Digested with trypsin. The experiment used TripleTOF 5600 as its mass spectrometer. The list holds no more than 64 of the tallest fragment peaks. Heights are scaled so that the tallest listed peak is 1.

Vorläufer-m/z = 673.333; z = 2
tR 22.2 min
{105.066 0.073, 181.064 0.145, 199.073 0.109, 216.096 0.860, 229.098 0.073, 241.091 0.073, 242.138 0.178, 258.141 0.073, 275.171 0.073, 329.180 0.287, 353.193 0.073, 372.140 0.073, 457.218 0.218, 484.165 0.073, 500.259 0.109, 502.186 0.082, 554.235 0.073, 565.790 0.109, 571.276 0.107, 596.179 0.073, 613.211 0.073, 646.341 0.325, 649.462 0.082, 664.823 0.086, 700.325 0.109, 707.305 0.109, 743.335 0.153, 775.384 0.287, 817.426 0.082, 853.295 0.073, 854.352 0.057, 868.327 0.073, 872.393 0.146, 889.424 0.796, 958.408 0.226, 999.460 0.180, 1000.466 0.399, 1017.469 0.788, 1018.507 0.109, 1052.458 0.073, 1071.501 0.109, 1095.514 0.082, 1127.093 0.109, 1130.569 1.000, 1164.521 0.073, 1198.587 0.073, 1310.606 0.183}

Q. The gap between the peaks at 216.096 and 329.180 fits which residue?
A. The peaks are 113.084 apart, matching leucine or isoleucine (L/I) with residue mass 113.084.

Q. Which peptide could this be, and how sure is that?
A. SQLQNEEELQK (99%)

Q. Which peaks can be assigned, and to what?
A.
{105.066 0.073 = unassigned, 181.064 0.145 = unassigned, 199.073 0.109 = b2-NH3, 216.096 0.860 = b2, 229.098 0.073 = unassigned, 241.091 0.073 = unassigned, 242.138 0.178 = unassigned, 258.141 0.073 = y2-NH3, 275.171 0.073 = y2, 329.180 0.287 = b3, 353.193 0.073 = unassigned, 372.140 0.073 = unassigned, 457.218 0.218 = unassigned, 484.165 0.073 = unassigned, 500.259 0.109 = unassigned, 502.186 0.082 = unassigned, 554.235 0.073 = unassigned, 565.790 0.109 = y9++, 571.276 0.107 = b5, 596.179 0.073 = unassigned, 613.211 0.073 = unassigned, 646.341 0.325 = y5, 649.462 0.082 = unassigned, 664.823 0.086 = p-NH3++, 700.325 0.109 = b6, 707.305 0.109 = unassigned, 743.335 0.153 = unassigned, 775.384 0.287 = y6, 817.426 0.082 = unassigned, 853.295 0.073 = unassigned, 854.352 0.057 = unassigned, 868.327 0.073 = unassigned, 872.393 0.146 = y7-NH3, 889.424 0.796 = y7, 958.408 0.226 = b8, 999.460 0.180 = y8-H2O, 1000.466 0.399 = y8-NH3, 1017.469 0.788 = y8, 1018.507 0.109 = unassigned, 1052.458 0.073 = unassigned, 1071.501 0.109 = b9, 1095.514 0.082 = unassigned, 1127.093 0.109 = unassigned, 1130.569 1.000 = y9, 1164.521 0.073 = unassigned, 1198.587 0.073 = unassigned, 1310.606 0.183 = unassigned}

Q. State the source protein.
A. Cytochrome P450 4A14 (Cyp4a14, O35728), residues 269 to 279.

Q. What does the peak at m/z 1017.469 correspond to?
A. m/z 1017.469 corresponds to y8, i.e. the last 8 residues (QNEEELQK), charge 1+.

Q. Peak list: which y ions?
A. y2, y5, y6, y7, y8 and y9.

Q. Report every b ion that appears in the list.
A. b2, b3, b5, b6, b8 and b9.